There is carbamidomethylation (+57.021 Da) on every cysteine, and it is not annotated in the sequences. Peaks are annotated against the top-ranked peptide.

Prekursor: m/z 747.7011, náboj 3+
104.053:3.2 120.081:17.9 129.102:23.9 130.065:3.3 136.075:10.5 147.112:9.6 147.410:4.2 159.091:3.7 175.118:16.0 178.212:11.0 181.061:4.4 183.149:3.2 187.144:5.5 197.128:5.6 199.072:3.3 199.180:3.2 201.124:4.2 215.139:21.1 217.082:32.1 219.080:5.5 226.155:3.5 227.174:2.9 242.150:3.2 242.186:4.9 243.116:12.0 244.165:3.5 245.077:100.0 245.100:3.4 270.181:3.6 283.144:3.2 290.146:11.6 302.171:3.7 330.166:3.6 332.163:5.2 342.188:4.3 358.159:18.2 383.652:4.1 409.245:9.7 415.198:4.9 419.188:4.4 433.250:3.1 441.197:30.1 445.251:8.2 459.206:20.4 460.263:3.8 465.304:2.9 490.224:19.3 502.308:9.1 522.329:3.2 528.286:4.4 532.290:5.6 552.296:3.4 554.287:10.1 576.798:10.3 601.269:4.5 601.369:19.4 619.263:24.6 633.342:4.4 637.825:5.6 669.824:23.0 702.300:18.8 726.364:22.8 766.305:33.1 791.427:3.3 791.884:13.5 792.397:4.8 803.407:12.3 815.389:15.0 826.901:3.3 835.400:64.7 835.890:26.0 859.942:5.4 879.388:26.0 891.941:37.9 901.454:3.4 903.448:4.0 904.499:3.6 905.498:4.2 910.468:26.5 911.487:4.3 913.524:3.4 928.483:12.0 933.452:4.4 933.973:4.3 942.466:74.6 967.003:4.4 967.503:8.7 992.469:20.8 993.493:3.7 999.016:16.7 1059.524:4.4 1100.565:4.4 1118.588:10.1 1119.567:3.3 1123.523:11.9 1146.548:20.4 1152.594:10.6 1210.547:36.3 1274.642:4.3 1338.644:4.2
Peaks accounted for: 175.118 y1; 290.146 y2; 419.188 y3; 490.224 y4; 619.263 y5; 766.305 y6; 383.652 y6++; 879.388 y7; 992.469 y8; 1123.523 y9; 1210.547 y10; 1338.644 y11; 669.824 y11++; 726.364 y12++; 791.884 y13++; 835.400 y14++; 891.941 y15++; 942.466 y16++; 999.016 y17++; 245.077 b2; 358.159 b3; 459.206 b4; 903.448 b8; 1118.588 b10; 702.300 y6-CH4SO; 815.389 y7-CH4SO; 928.483 y8-CH4SO; 1059.524 y9-CH4SO; 1146.548 y10-CH4SO; 1274.642 y11-CH4SO; 637.825 y11-CH4SO++; 859.942 y15-CH4SO++; 910.468 y16-CH4SO++; 933.452 y16-H2O++; 967.003 y17-CH4SO++; 441.197 b4-H2O; 554.287 b5-H2O; 1100.565 b10-H2O; 803.407 b14-NH3++; 217.082 a2; 330.166 a3; 187.144 internal IT-CO; 197.128 internal IT-H2O; 199.180 internal LL-CO; 201.124 internal LS; 215.139 internal IT; 219.080 internal SM; 227.174 internal LL; 242.186 internal LK; 302.171 internal TLS; 332.163 internal LSM; 445.251 internal LSML; 460.263 internal SMLK; 104.053 Imm-M; 792.397 y13++ iso1; 835.890 y14++ iso1; 967.503 y17-CH4SO++ iso1
Top hit: DEITLSMLKSMLLM(+15.99)EAEDR 99%
Mods: oxidation on M14 | Order taken from the database: D1-E2

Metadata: The sample: run type: standard; material: synthetic tryptic peptide pool. How were the spectra acquired? On Orbitrap Fusion ETD, using HCD. These are synthetic peptides, not a digest.